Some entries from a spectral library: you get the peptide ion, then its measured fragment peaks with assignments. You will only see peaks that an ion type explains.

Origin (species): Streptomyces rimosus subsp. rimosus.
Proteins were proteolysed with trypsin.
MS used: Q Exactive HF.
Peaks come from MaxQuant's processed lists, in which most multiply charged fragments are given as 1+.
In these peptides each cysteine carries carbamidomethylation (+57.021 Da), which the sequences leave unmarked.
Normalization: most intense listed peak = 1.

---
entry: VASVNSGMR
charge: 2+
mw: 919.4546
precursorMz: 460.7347
MZ: [72.082,104.054,112.088,143.118,157.109,158.093,171.113,175.120,240.135,258.145,450.215,564.256,663.324,750.358,821.392]
relInt: [0.56,0.10,0.13,0.14,0.03,0.17,0.12,1.00,0.12,0.24,0.02,0.08,0.03,0.18,0.08]
assignment: ["immonium V","immonium M","immonium R-17","a2","y1-18","y1-17","b2","y1","b3-18","b3","y4","y5","y6","y7","y8"]
Posterior probability: 0.99

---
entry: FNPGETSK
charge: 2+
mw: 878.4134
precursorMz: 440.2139
MZ: [70.066,74.061,84.045,84.082,101.108,120.081,129.103,130.087,147.113,155.082,216.135,234.124,234.145,245.093,262.119,284.125,317.182,335.193,342.147,385.172,446.225,464.235,472.205,503.246,521.258,600.300,618.311,732.352]
relInt: [0.21,0.02,0.02,0.12,0.01,0.88,0.25,0.04,0.07,0.04,0.01,0.07,0.03,0.21,0.18,0.08,0.01,0.10,0.01,0.07,0.01,0.03,0.03,0.01,0.13,0.08,1.00,0.03]
assignment: ["immonium P","immonium T","immonium E-18","immonium K-17","immonium K","immonium F","y1-18","y1-17","y1","internal PG","y2-18","a2","y2","b2-17","b2","internal PGE","y3-18","y3","b3-17","internal PGET","y4-18","y4","internal PGETS","y5-18","y5","y6-18","y6","y7"]
Posterior probability: 0.99

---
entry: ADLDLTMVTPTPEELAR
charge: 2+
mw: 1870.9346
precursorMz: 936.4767
MZ: [159.077,175.119,187.072,187.144,199.107,201.124,215.139,229.119,233.095,246.156,300.156,312.155,330.167,342.202,344.147,359.242,397.176,415.183,443.252,457.230,488.287,500.276,528.268,540.268,611.307,714.377,742.347,760.355,815.429,841.416,859.428,894.468,895.459,912.481,995.513,1013.529,1095.580,1112.597,1243.637,1326.663,1344.687,1457.778]
relInt: [0.02,0.12,0.06,0.02,0.02,0.09,0.03,0.13,0.03,0.03,0.09,0.05,0.04,0.03,0.10,0.05,0.04,0.27,0.02,0.03,0.04,0.05,0.09,0.04,0.13,0.12,0.08,0.04,0.02,0.03,0.03,0.02,0.04,1.00,0.06,0.96,0.03,0.68,0.46,0.03,0.51,0.03]
assignment: ["a2","y1","b2","internal LT-28","internal TP","internal VT","internal LT","internal DL","internal TM","y2","b3","internal DLT-18","internal DLT","internal LDL","internal DLD","y3","b4-18","b4","internal LDLT","internal DLDL","y4","a5","b5","internal PEELA","b6-18","y6","b7-18","b7","y7","b8-18","b8","y8-18","y8-17","y8","y9-18","y9","y10-17","y10","y11","y12-18","y12","y13"]
Posterior probability: 0.99

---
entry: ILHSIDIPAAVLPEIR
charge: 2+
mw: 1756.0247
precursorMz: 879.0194
MZ: [143.118,169.097,171.112,173.128,175.119,199.180,201.123,215.139,223.155,225.099,240.135,242.150,243.133,251.151,288.204,316.153,338.184,346.225,353.219,364.235,433.257,451.268,453.211,497.275,514.303,546.344,627.383,661.371,679.380,774.456,792.465,868.521,870.022,965.581,1013.582,1078.665,1193.694,1306.776,1393.806,1512.848,1530.869]
relInt: [0.06,0.03,0.04,0.06,0.17,0.04,0.04,0.07,0.02,0.10,0.02,0.03,0.02,0.08,0.10,0.04,0.04,0.03,0.02,0.24,0.06,0.10,0.13,0.04,0.08,0.04,0.05,0.04,0.25,0.02,0.09,0.03,0.03,1.00,0.06,0.22,0.34,0.21,0.41,0.09,0.13]
assignment: ["internal AV-28","internal PA","internal AV","internal SI-28","y1","a2","internal SI","internal EI-28","internal LH-28","internal HS","internal PAA","internal AAV","internal EI","internal LH","y2","internal SID","internal LHS","b3-18","internal IPAA","b3","b4-18","b4","internal HSID","y4-17","y4","b5-18","y5","b6-18","b6","b7-18","b7","y8","precursor-18^2+","y9","b10-18","y10","y11","y12","y13","y14-18","y14"]
Posterior probability: 0.99